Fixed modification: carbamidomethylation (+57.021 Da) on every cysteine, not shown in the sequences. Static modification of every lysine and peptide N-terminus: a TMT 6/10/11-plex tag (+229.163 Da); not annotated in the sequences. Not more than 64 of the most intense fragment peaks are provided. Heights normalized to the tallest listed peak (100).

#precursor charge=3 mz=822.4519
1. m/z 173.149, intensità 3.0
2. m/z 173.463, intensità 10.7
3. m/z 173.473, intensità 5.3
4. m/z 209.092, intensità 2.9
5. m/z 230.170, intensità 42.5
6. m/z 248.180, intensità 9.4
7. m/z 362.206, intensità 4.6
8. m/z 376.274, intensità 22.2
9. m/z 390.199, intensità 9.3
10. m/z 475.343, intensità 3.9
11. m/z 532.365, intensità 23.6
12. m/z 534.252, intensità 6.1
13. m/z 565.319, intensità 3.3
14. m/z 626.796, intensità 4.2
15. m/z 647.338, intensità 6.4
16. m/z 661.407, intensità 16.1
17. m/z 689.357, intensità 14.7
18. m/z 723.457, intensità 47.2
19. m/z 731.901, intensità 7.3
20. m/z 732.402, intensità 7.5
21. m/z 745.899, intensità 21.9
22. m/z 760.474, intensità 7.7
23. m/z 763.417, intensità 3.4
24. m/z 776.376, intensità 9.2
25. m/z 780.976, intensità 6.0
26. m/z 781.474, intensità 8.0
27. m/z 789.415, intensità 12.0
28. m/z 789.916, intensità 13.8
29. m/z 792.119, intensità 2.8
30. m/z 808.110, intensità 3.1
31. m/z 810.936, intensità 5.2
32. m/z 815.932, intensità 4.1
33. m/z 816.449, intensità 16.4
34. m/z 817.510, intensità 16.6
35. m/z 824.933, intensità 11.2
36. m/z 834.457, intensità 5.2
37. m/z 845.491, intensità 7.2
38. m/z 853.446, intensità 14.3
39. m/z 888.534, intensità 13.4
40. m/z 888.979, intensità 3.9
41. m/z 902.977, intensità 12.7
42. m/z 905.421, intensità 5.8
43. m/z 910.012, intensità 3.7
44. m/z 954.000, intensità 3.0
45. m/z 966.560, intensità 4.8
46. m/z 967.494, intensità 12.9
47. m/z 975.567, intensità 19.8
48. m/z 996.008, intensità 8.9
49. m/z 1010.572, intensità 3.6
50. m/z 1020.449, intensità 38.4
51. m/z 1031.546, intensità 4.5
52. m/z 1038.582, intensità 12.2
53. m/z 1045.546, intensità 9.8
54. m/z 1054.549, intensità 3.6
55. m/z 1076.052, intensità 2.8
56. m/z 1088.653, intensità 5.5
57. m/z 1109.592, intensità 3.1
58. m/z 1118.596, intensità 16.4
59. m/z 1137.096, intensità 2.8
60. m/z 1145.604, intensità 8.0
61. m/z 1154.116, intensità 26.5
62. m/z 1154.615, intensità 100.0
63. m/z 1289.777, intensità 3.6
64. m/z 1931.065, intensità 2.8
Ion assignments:
  376.274 y1
  475.343 y2
  532.365 y3
  661.407 y4
  760.474 y5
  888.534 y7
  975.567 y8
  1088.653 y9
  723.457 y10^2
  780.976 y11^2
  845.491 y12^2
  910.012 y13^2
  966.560 y14^2
  1038.582 y16^2
  390.199 b1
  534.252 b3
  647.338 b4
  776.376 b5
  905.421 b6
  1020.449 b7
  689.357 b8^2
  745.899 b9^2
  789.415 b10^2
  824.933 b11^2
  853.446 b12^2
  902.977 b13^2
  967.494 b14^2
  996.008 b15^2
  1045.546 b16^2
  815.932 b11-H2O^2
  362.206 a1
  816.449 p-H2O^3
  230.170 tag ion
  781.474 y11^2 iso1
  789.916 b10^2 iso1
Candidates:
#1 CGSLEEDKLSAGVEGVK, 0.99
Modifications: only the fixed ones
Monoisotopic mass: 2464.3452 Da
Matched intensity: 63%
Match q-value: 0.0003
Measured neutral mass: 2464.334 Da

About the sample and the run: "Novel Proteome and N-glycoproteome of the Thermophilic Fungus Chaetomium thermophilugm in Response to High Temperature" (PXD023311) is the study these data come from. Sample origin: Thermochaetoides thermophila. Recorded for this sample: strain: CGMCC 3.17990; material: mycelium; medium: CCM medium; time: 3 days growth; temperature: 30, 50 and 55 °C mixed in one TMT set; fraction: 12. The proteins were cleaved with trypsin. Recorded with HCD fragmentation (instrument: Q Exactive Plus).